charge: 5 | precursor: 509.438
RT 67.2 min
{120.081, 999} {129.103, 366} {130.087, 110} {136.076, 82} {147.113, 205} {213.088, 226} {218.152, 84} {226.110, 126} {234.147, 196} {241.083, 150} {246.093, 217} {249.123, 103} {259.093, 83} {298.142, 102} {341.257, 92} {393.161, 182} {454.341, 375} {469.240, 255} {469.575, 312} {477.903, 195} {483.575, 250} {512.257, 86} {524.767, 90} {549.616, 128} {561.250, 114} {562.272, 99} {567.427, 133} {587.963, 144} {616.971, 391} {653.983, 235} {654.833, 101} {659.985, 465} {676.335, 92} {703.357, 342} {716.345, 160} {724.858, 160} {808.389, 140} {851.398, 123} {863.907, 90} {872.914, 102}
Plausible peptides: {"MNFPAEEEFPDLTK[Carbamyl]HNNHMAK": "long shot"}
Precursor neutral mass: 2542.154 Da
Interpreted peaks: imm F at 120.081, y1-H2O at 129.103, y12+++ at 483.575, b2 at 246.093, y1 at 147.113, b3 at 393.161, y12-NH3++ at 716.345, y12++ at 724.858, y7 at 851.398, b5 at 561.250, y1-NH3 at 130.087, int. PAE at 298.142, y9++ at 562.272, y11++ at 676.335, y2 at 218.152

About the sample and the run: Organisms in this study: Anolis carolinensis and Pogona vitticeps. The sample: material: back skin. Digest: trypsin. Peptides were fragmented with HCD and the spectra were recorded on Orbitrap Exploris 480.